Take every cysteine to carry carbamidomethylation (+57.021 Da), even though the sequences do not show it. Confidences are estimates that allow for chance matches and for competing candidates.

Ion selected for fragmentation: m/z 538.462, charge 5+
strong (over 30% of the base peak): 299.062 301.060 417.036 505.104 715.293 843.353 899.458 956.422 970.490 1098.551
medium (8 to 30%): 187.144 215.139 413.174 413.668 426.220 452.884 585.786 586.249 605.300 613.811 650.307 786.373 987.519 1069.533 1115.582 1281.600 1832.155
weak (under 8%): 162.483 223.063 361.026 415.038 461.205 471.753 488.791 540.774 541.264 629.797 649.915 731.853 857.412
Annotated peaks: int. TI-CO = 187.144, int. TI = 215.139, y7-H2O 2+ = 413.174, y7-NH3 2+ = 413.668, y4 = 426.220, b9-H2O 2+ = 540.774, b9-NH3 2+ = 541.264, y10 2+ = 585.786, y5 = 586.249, b10-NH3 2+ = 605.300, b10 2+ = 613.811, y11 2+ = 650.307, y6 = 715.293, b6 = 786.373, y7 = 843.353, b7 = 899.458, b8 = 970.490, b9 = 1098.551, y11-H2O = 1281.600
Best candidate: RKDQEELAQQYETILQECGHGR
Reliability: firm, 99%
Modifications: only the fixed ones; Chemical formula: C111H178N36O40S; Bonds covered: 11 of 21; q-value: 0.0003

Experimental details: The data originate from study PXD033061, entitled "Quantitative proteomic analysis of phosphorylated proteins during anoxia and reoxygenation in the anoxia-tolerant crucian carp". Species sampled: Carassius carassius. The protein sample was treated with trypsin for digestion. Spectra from Q Exactive.